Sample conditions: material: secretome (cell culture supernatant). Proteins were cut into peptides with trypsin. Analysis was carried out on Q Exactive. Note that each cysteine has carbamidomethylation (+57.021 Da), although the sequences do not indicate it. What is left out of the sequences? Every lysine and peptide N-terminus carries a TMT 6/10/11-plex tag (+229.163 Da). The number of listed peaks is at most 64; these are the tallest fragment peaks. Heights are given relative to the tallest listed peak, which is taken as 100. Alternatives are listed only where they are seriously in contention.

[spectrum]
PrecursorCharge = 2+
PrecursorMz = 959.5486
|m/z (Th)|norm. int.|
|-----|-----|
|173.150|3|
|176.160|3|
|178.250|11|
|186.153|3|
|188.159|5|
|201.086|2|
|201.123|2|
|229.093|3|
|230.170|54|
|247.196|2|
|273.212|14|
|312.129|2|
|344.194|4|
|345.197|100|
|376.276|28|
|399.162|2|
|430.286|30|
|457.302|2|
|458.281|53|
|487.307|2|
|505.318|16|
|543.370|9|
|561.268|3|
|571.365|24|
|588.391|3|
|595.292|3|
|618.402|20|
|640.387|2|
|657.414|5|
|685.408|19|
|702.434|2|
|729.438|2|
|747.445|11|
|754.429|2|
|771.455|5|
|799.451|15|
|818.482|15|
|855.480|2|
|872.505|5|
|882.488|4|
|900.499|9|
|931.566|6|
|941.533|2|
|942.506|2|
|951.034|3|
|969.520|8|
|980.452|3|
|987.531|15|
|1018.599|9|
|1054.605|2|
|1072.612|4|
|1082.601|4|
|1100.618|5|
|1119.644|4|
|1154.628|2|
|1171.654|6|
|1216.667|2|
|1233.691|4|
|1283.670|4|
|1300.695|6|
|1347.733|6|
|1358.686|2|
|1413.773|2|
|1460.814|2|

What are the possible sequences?
1) DIINNTSLAELEK, probability 99%

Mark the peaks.
y1+	376.276
y2+	505.318
y3+	618.402
y4+	747.445
y5+	818.482
y6+	931.566
y7+	1018.599
y8+	1119.644
y9+	1233.691
y10+	1347.733
y11+	1460.814
b1+	345.197
b2+	458.281
b3+	571.365
b4+	685.408
b5+	799.451
b6+	900.499
b7+	987.531
b8+	1100.618
b9+	1171.654
b10+	1300.695
b11+	1413.773
y2-H2O+	487.307
y4-H2O+	729.438
y9-NH3+	1216.667
b6-H2O+	882.488
b7-H2O+	969.520
b8-H2O+	1082.601
b9-NH3+	1154.628
b10-NH3+	1283.670
a2+	430.286
a3+	543.370
a4+	657.414
a5+	771.455
a6+	872.505
precursor-NH3++	951.034
internal AE	201.086
internal SL	201.123
internal NN	229.093
cleaved tag	230.170

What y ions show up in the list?
y1, y2, y3, y4, y5, y6, y7, y8, y9, y10 and y11.

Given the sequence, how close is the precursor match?
Error +0.1 ppm vs. calculated m/z 959.5485.

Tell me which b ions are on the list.
b1, b2, b3, b4, b5, b6, b7, b8, b9, b10 and b11.

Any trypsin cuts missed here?
Missed cleavages: none.